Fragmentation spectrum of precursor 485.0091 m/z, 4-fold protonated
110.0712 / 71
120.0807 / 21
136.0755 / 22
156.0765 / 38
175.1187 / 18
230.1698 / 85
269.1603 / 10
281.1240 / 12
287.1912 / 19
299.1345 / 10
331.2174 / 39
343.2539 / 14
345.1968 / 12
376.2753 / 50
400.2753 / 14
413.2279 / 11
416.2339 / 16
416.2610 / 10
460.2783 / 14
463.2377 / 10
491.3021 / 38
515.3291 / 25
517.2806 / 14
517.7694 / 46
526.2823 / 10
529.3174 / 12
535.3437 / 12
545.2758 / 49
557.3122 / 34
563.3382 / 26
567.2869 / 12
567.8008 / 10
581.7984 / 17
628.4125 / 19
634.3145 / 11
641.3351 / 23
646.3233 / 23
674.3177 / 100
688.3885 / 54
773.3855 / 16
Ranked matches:
1. [+229.1629]-TPELNLDQFHDK[+229.1629] with a sodium ion in place of a proton (+21.982 Da) (unlocalised)	low
Peak assignments:
- 230.1698: whole tag
- 110.0712: H immonium
- 376.2753: y1
- 331.2174: b1
- 491.3021: y2
- 557.3122: b3
- 120.0807: F immonium
- 400.2753: a2
- 529.3174: a3
- 634.3145: y8^2+

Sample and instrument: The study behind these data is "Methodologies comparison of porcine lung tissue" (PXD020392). The sample analysed here came from Sus scrofa domesticus. Sample details: material: lung tissue; tmt mix: control and hydrogen sulfide inhalation lung samples; fraction: fraction 4. Protease used: trypsin. Peptides were fragmented with HCD and the spectra were recorded on Orbitrap Fusion Lumos.